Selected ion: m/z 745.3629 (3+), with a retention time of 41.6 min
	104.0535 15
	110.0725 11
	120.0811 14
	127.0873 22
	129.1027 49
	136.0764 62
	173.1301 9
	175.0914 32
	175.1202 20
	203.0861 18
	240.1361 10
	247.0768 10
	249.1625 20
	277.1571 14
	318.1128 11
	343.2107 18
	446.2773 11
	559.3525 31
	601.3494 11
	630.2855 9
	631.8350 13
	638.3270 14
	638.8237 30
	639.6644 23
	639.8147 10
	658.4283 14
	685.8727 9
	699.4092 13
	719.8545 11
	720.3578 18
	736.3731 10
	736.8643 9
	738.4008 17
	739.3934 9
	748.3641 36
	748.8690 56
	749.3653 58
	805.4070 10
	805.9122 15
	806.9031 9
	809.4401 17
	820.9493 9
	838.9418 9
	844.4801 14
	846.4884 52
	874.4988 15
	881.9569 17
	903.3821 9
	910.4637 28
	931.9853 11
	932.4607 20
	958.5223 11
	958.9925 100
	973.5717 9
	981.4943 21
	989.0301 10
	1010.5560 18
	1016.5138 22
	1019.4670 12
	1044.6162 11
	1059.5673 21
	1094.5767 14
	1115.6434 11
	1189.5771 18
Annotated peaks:
175.1202  y1
446.2773  y4
559.3525  y5
658.4283  y6
846.4884  y8
881.9569  y16++
910.4637  y17++
958.9925  y18++
639.6644  y18+++
1016.5138  y19++
203.0861  b2
318.1128  b3
175.0914  a2
104.0535  M immonium
120.0811  F immonium
Assignment: AMDPGSFERDNPAGMVLSAIR, highly likely
Molecular formula: C94H152N28O31S2 | Calculated monoisotopic mass: 2233.0620 Da | Mass error: +2.2 ppm | Backbone bonds with an ion: 9 of 20 | From protein: Alpha-2-macroglobulin (C3Y92_07020, A0A4P6HJG3) | Position in protein: 1396-1416

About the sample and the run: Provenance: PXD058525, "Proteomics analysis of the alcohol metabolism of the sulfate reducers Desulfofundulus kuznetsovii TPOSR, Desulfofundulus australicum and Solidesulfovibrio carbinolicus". Conditions of this sample: material: cells; genotype: wild type; treatment: electron donor: methanol; dose: 20 mM; medium: sulfate basal medium with cobalt and vitamin B12; time: mid-exponential phase. Digest: trypsin. MS2 spectra: HCD, acquired on Orbitrap Exploris 480.